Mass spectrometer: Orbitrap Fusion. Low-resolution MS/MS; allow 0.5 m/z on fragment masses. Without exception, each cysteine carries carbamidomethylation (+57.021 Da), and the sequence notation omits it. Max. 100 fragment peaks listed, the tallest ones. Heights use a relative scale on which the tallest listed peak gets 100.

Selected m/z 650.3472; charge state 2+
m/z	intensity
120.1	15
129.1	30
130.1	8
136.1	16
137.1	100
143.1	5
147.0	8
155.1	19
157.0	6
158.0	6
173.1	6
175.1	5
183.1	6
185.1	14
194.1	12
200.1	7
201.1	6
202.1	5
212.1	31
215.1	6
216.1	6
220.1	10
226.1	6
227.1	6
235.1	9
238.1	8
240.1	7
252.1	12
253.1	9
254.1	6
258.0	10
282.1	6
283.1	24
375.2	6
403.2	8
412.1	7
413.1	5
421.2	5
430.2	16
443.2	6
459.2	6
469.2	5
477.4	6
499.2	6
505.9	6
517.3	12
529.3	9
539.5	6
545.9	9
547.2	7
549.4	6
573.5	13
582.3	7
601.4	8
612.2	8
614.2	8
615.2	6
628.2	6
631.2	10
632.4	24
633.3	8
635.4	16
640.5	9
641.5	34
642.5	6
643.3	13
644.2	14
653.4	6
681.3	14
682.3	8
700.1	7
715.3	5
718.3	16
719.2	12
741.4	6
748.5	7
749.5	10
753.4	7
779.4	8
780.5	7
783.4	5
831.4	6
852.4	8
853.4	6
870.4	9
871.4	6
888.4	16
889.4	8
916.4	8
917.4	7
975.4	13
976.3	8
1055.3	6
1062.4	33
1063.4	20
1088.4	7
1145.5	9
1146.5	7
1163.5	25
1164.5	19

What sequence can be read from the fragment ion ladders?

The precursor is at m/z 650.3472, its charge is 2+, and its neutral mass is 1298.680 Da.

y series, C-terminal residue first, counted from water plus a proton (19.018):
y 155.1: +136.1 = a gap of unknown composition
y 212.1: +57.0 = G
y 283.1: +71.0 = A
y 430.2: +147.1 = F
y 517.3: +87.1 = S
y 631.2: +113.9 = N
y 718.3: +87.1 = S
y 831.4: +113.1 = L/I
y 888.4: +57.0 = G
y 975.4: +87.0 = S
y 1062.4: +87.0 = S
y 1163.5: +101.1 = T
Remaining mass between the last y ion and MH+: 136.2 = a gap of unknown composition

Take a proton (1.007) as the start and read the b series from the N-terminus:
b 238.1: +237.1 = a gap of unknown composition
b 412.1: +174.0 = maybe S + S
b 469.2: +57.1 = G
b 582.3: +113.1 = L/I
b 783.4: +201.1 = a gap that fits N + S (order open)
b 870.4: +87.0 = S
b 1088.4: +218.0 = a gap that fits A + F, or A + M(+15.99), or M + S (order open)
b 1145.5: +57.1 = G
From the end of the b ladder to the whole peptide (MH+, less water): 136.2 = a gap of unknown composition

The steps fix [136.2 Da]TSSGLSNSFAG[136.1 Da], where a mass stands for residues that they leave open. L = Leu or Ile.

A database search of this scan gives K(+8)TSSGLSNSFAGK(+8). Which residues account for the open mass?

K(+8) weighs 136.109, for the gap of 136.2.
K(+8) weighs 136.109, for the gap of 136.1.
Whole peptide: calculated 1298.680 Da, measured 1298.680.

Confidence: 0.99
Fragment assignments: 137.1 [y1-H2O], 641.5 [parent-H2O²⁺], 1062.4 [y11], 212.1 [y2], 1163.5 [y12], 283.1 [y3], 1063.4 [y11 isotope], 155.1 [y1], 1164.5 [y12 isotope], 888.4 [y9], 718.3 [y7], 430.2 [y4], 120.1 [immonium F], 975.4 [y10], 517.3 [y5], 194.1 [y2-H2O], 631.2 [y6], 220.1 [b2-H2O], 1145.5 [b12], 870.4 [b9], 238.1 [b2], 889.4 [y9 isotope], 852.4 [b9-H2O], 976.3 [y10 isotope], 582.3 [b6], 412.1 [b4], 1088.4 [b11], 499.2 [y5-H2O], 831.4 [y8], 783.4 [b8], 469.2 [b5]